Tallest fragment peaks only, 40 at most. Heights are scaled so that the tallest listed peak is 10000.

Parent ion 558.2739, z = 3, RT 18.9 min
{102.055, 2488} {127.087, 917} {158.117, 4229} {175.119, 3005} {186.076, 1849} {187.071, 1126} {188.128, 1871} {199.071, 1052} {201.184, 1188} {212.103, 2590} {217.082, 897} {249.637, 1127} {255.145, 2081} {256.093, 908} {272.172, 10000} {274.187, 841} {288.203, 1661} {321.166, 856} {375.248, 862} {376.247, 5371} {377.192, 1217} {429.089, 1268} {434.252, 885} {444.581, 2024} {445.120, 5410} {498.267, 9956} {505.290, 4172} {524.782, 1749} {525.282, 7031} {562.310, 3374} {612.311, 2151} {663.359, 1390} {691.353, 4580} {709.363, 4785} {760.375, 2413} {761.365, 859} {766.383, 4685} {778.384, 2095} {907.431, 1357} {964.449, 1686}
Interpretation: (+304.21)-AEGESEGPNPEPR (confidence 99%)
Formula: C62[13C]7H109N20[15N]O27 | Precursor mass error: -0.5 ppm | Intensity explained: 67% | Protein: Serine and arginine rich splicing factor 4 (Srsf4, G3V798) | Observed mass: 1671.800 Da
What each peak is: 175.119 (y1 +R), 272.172 (y2 +P), 498.267 (y4 +PE), 249.637 (y4++), 612.311 (y5 +N), 709.363 (y6 +P), 766.383 (y7 +G), 376.247 (b1 +(+304.21)-A), 505.290 (b2 +E), 562.310 (b3 +G), 691.353 (b4 +E), 778.384 (b5 +S), 907.431 (b6 +E), 964.449 (b7 +G), 255.145 (y2-NH3), 760.375 (b5-H2O), 663.359 (a4), 187.071 (int. EG), 199.071 (int. ES-H2O), 212.103 (int. PN), 217.082 (int. ES), 102.055 (imm E)

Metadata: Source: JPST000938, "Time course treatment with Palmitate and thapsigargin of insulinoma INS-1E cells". This one is from Rattus rattus. Digestion was done with trypsin. The instrument was LTQ Orbitrap Velos, and the fragmentation method was HCD.